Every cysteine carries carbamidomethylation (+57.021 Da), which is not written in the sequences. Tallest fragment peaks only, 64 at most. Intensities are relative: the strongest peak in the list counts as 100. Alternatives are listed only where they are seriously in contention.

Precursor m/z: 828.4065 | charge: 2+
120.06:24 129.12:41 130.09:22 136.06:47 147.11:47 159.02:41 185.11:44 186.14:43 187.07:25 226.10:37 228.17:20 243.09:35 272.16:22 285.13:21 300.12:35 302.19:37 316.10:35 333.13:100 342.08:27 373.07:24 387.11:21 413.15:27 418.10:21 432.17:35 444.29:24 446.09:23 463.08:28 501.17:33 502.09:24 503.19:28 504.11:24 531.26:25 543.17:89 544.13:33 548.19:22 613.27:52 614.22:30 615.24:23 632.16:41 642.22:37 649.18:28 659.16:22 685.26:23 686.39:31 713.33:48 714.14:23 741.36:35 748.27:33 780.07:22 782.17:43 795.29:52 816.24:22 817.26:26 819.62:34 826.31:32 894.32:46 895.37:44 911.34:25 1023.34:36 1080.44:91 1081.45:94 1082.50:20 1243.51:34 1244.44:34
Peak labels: {"333.13": "y(2)+", "1080.44": "y(9)+", "795.29": "y(6)+", "147.11": "y(1)+", "136.06": "imm Y", "894.32": "y(7)+", "632.16": "y(5)+", "159.02": "imm W", "1023.34": "y(8)+", "432.17": "y(3)+", "1243.51": "y(10)+", "1244.44": "y(10)+ 13C", "819.62": "prec-H2O++", "686.39": "y(11)++", "503.19": "y(4)+", "413.15": "b(5)+", "548.19": "a(6)+", "285.13": "b(4)+", "228.17": "b(3)+"}
Interpretation: LGGGQYGEVYEAVWK
Confidence in the match: very strong
Modified residues: none; Elemental formula: C77H110N18O23; Monoisotopic mass: 1654.7991 Da; Intensity explained: 35%; Backbone bonds with an ion: 12 of 14; Source protein: Tyrosine-protein kinase Abl (Abl, P00522); Protein's organism: Drosophila melanogaster; Order not fixed by the main ion series: L1-G3

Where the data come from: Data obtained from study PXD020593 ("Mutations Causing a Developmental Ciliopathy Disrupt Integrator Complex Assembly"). Organisms in this study: Drosophila melanogaster and Homo sapiens. Digestion protease: trypsin. Which instrument? Orbitrap Fusion. Fragment tolerance: 0.5 m/z.